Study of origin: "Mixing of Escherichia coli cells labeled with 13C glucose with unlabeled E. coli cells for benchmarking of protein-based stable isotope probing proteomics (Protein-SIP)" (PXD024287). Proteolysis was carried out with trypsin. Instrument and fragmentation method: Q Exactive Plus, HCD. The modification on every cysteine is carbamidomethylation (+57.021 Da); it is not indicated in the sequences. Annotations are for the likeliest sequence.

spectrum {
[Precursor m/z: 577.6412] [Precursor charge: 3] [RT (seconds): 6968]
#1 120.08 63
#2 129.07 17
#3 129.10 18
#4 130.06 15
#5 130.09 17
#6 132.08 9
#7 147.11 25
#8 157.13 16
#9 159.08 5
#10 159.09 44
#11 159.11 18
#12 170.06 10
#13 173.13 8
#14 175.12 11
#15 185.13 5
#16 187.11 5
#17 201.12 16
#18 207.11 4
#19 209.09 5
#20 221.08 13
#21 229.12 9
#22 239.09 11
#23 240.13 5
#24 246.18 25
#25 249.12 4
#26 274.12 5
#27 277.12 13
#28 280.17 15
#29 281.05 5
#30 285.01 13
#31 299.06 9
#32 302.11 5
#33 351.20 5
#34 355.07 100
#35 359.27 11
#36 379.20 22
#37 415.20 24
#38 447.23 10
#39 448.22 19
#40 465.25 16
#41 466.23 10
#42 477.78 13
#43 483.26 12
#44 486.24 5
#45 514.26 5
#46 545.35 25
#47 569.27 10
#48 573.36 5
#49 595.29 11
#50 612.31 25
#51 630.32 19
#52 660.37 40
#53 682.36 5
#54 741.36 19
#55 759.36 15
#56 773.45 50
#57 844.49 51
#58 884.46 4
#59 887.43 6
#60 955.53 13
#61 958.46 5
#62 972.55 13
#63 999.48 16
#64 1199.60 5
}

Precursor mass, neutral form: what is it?
1729.902 Da, which is the difference m/z − 1.00728 multiplied by 3.

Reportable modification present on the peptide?
None to report.

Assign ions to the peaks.
  147.11 y1
  246.18 y2
  359.27 y3
  545.35 y4
  660.37 y5
  773.45 y6
  844.49 y7
  972.55 y8
  483.26 b5
  630.32 b6
  759.36 b7
  887.43 b8
  958.46 b9
  129.10 y1-H2O
  130.09 y1-NH3
  955.53 y8-NH3
  477.78 y8-H2O^2
  209.09 b2-NH3
  379.20 b4-NH3
  465.25 b5-H2O
  466.23 b5-NH3
  612.31 b6-H2O
  741.36 b7-H2O
  157.13 internal AL-CO
  159.08 internal AS
  185.13 internal AL
  201.12 internal LD-CO
  229.12 internal LD
  249.12 internal FE-CO
  274.12 internal DW-CO
  277.12 internal FE
  302.11 internal DW
  415.20 internal LDW
  486.24 internal ALDW
  514.26 internal DWLV
  120.08 imm(F)
  159.09 imm(W)

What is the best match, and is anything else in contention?
1. QPVASFEQALDWLVK, near certain

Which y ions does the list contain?
y1, y2, y3, y4, y5, y6, y7 and y8.